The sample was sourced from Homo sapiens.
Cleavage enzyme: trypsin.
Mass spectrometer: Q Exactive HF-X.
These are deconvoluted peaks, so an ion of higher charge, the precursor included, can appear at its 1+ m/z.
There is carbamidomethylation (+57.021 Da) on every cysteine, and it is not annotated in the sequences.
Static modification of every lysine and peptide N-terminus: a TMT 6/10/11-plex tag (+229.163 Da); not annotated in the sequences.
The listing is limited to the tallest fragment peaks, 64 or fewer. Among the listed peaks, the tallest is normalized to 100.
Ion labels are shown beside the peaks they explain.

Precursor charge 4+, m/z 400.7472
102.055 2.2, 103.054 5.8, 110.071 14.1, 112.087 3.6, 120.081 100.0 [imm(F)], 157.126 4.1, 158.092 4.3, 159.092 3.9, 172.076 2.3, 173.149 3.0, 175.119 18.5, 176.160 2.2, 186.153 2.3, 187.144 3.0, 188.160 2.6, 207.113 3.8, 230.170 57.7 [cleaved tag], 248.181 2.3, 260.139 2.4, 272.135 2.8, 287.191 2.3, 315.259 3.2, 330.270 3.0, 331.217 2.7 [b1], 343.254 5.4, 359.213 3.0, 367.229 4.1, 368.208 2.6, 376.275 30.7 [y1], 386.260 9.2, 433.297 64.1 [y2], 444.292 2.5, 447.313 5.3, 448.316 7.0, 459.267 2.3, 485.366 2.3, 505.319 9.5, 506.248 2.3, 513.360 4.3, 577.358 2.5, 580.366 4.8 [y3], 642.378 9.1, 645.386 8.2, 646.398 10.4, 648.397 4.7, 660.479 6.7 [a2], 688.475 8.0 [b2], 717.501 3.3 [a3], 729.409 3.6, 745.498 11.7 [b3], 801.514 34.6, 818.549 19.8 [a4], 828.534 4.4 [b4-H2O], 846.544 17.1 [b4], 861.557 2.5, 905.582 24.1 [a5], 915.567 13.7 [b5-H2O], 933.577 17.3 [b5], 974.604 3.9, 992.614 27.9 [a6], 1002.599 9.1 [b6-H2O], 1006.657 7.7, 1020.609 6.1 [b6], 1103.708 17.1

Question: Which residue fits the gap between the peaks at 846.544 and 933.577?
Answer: gap=87.033; residue=serine (S); residue mass=87.032

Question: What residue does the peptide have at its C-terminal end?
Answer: That is lysine (K).

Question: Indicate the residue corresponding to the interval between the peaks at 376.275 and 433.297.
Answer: Peak-to-peak difference 57.022; matches glycine (G), residue mass 57.021.

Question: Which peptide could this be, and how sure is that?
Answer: TKGTSSFGK (confidence 99%)